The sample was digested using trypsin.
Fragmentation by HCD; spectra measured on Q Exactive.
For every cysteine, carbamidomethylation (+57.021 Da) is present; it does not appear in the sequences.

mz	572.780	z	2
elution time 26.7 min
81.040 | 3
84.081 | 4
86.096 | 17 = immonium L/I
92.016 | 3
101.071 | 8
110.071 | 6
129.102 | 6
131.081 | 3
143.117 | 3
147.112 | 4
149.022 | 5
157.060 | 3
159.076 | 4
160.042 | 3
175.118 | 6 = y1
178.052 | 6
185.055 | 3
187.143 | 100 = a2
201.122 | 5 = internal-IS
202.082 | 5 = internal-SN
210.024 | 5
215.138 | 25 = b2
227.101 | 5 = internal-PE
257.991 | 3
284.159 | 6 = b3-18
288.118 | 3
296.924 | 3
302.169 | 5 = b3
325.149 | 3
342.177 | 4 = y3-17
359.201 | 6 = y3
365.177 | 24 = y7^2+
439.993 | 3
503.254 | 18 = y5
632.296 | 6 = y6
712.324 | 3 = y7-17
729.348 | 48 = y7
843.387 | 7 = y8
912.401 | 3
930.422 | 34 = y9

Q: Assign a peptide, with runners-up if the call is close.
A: TISNPEGSPSR
Certainty: 0.99

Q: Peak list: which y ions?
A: y1, y3, y5, y6, y7, y8 and y9.

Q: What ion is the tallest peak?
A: mz=187.143; ion=a2; description=the first 2 residues (TI), charge 1+, minus CO

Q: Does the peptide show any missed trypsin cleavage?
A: It has none.